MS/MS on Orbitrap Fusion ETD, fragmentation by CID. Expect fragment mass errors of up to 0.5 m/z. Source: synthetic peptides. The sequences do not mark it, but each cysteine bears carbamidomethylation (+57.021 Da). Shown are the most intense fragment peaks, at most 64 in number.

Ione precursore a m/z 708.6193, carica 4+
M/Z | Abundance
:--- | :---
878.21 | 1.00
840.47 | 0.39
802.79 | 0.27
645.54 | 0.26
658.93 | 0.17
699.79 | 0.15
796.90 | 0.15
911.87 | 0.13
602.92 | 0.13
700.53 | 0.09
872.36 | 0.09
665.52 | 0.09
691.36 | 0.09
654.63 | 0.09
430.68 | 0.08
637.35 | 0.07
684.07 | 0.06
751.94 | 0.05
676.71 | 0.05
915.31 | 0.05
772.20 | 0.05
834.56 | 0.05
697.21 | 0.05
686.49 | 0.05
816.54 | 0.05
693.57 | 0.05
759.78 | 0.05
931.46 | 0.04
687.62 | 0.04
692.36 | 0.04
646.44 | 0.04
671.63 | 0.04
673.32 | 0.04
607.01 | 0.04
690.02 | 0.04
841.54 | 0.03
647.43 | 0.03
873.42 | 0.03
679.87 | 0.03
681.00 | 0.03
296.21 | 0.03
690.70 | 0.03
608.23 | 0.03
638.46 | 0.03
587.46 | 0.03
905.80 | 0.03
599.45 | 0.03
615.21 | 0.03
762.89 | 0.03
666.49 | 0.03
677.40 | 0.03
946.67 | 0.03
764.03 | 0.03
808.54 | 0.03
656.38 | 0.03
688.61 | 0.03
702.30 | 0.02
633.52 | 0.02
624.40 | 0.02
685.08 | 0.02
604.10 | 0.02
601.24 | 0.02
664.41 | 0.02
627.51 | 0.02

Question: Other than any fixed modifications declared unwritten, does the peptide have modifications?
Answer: Yes. Modification(s): oxidation on M6.

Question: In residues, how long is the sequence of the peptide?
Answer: Number of residues: 24.

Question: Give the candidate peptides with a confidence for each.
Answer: VTLIQM(+15.99)THFLEVNPQADQLPHVER
Conf.: 0.98
Runners-up: none

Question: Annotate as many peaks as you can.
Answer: 637.35 -> y5, 638.46 -> y5 iso1, 645.54 -> y11^2, 665.52 -> b11^2, 802.79 -> y20^3, 840.47 -> y21^3, 878.21 -> y7 or y22^3, 911.87 -> y23^3 or b16-NH3^2

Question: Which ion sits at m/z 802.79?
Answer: m/z 802.79 corresponds to y20^3, i.e. the last 20 residues (QMTHFLEVNPQADQLPHVER), charge 3+.

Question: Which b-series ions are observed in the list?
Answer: b11.

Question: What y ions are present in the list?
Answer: y5, y11, y20 and y21.